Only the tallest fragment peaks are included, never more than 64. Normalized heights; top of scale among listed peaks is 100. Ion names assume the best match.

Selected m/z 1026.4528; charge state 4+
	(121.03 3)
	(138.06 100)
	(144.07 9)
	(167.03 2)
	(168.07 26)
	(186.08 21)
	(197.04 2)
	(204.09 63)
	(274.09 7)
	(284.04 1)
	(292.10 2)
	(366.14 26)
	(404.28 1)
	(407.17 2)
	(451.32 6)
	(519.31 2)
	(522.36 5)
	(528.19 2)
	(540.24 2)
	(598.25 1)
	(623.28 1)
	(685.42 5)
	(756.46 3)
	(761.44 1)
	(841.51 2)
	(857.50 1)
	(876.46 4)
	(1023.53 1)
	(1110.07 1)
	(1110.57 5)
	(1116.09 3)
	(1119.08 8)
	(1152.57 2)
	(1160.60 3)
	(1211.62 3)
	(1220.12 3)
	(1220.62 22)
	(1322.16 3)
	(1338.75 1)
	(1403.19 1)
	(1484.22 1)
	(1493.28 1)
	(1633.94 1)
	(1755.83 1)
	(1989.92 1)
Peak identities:
mz,ion
138.06,HexNAc fragment
204.09,HexNAc
168.07,HexNAc-2H2O
366.14,HexHexNAc
1220.62,Y1^2
186.08,HexNAc-H2O
144.07,HexNAc fragment
1119.08,Y0^2
451.32,y1
522.36,y2
685.42,y3
876.46,b5
756.46,y4
1322.16,Y2^2
1152.57,b7
519.31,b2
528.19,Hex2HexNAc
1403.19,Y3^2
1023.53,b6
761.44,b4
1484.22,Y4^2
404.28,b1
857.50,y5
Peptide candidates:
  (tmtpro)-VDLEDFENNTAYAK(tmtpro) plus an N-glycan near 1865 Da; its composition is open, taking the precursor as the M+1 isotope peak: 90%

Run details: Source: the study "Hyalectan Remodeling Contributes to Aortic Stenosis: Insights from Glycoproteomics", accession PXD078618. Organism: Homo sapiens. Sample details: material: aortic valve leaflet; extract: guanidine HCl extract, glycopeptide enriched (HILIC-Z); multiplexed groups: control valve, noncalcified and calcified regions of diseased valve, pooled reference. The digest was prepared with trypsin. The measurements used Orbitrap Ascend as the mass spectrometer and HCD for fragmentation.